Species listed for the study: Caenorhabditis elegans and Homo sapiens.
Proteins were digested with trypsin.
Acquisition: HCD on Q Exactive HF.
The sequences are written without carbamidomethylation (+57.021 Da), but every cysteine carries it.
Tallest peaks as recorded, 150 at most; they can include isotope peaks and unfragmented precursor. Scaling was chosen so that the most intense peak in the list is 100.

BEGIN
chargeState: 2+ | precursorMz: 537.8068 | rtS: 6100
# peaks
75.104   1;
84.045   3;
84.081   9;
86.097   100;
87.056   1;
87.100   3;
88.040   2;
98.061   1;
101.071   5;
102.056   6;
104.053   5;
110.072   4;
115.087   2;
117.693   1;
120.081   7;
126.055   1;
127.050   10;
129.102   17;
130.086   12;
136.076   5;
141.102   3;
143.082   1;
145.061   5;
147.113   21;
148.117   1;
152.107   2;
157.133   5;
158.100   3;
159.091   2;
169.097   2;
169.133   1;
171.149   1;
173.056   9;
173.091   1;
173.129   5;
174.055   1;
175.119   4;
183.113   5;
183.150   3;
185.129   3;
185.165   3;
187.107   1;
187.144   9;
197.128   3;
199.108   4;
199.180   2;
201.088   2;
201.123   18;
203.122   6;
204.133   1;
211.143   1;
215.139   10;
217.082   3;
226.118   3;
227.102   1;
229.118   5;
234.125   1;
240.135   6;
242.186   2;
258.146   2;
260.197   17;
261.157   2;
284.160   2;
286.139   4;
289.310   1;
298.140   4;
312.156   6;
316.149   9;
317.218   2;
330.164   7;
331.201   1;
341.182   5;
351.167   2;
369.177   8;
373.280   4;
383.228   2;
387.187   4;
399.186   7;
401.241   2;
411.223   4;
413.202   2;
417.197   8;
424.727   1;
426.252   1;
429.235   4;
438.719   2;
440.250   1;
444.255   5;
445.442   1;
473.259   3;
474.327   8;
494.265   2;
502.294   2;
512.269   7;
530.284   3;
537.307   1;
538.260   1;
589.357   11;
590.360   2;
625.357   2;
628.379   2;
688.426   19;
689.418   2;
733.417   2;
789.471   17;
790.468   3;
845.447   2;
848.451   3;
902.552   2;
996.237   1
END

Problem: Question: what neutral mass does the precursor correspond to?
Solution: 1073.599 Da, the result of (m/z minus 1.00728) times 2.

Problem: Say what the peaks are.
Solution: 147.113 y1 +K; 260.197 y2 +I; 373.280 y3 +I; 474.327 y4 +T; 589.357 y5 +D; 688.426 y6 +V; 789.471 y7 +T; 902.552 y8 +L; 173.056 b2 +GD; 286.139 b3 +L; 387.187 b4 +T; 129.102 y1-H2O; 130.086 y1-NH3; 242.186 y2-H2O; 369.177 b4-H2O; 145.061 a2; 258.146 a3; 173.129 int TV-CO; 183.113 int TV-H2O; 187.144 int LT-CO; 197.128 int LT-H2O; 201.123 int TV; 215.139 int LT; 217.082 int DT; 229.118 int DL; 298.140 int TVD-H2O; 312.156 int DLT-H2O; 316.149 int TVD; 330.164 int DLT; 417.197 int TVDT; 429.235 int DLTV; 84.081 K-NH3 immonium; 86.097 L/I immonium; 88.040 D immonium; 87.100 L/I immonium M+1; 148.117 y1 M+1; 590.360 y5 M+1; 790.468 y7 M+1

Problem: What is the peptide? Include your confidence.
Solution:
#1 GDLTVDTIIK (confidence 0.99)

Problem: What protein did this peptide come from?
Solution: Large ribosomal subunit protein uL11 (rpl-12, P61866, Caenorhabditis elegans), residues 102 to 111.